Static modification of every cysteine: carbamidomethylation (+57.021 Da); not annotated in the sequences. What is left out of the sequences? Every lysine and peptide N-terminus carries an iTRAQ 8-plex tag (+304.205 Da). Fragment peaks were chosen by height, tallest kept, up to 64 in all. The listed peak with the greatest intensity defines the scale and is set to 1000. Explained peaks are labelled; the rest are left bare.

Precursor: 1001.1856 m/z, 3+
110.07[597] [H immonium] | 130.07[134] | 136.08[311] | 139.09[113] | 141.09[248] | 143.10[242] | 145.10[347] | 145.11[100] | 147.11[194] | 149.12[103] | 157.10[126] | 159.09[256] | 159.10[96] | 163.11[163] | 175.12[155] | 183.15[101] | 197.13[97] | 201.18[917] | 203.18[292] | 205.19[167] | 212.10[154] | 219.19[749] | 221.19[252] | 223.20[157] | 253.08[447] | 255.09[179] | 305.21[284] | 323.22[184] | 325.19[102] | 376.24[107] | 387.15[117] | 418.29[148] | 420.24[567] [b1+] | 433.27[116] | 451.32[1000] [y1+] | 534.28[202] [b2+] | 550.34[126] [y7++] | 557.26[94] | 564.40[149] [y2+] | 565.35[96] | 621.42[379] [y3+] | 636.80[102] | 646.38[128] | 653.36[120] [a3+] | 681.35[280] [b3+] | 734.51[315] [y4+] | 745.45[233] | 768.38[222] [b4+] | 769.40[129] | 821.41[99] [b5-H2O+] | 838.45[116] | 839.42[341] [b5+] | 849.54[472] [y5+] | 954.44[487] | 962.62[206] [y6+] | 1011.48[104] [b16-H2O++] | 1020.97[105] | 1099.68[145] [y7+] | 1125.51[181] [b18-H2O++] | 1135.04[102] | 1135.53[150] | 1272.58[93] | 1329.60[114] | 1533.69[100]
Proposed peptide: DNFSANGNFGFGIQEHIDLGIK
Probability correct: 99%
Lower-ranked matches: -
Modifications: only the fixed ones | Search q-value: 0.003 | Protein: Ribosomal protein L11 (C7M84_007357, A0A423UAP1) | Precursor neutral mass: 3000.535 Da | Order not fixed by the main ion series: N6-E15

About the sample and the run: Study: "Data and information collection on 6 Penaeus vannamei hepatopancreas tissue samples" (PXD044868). The sample was sourced from Penaeus vannamei. Conditions of this sample: material: hepatopancreas; treatment: white spot syndrome virus infection; time: 12 h post infection. Proteins were cut into peptides with trypsin. Instrument for these spectra: Q Exactive HF.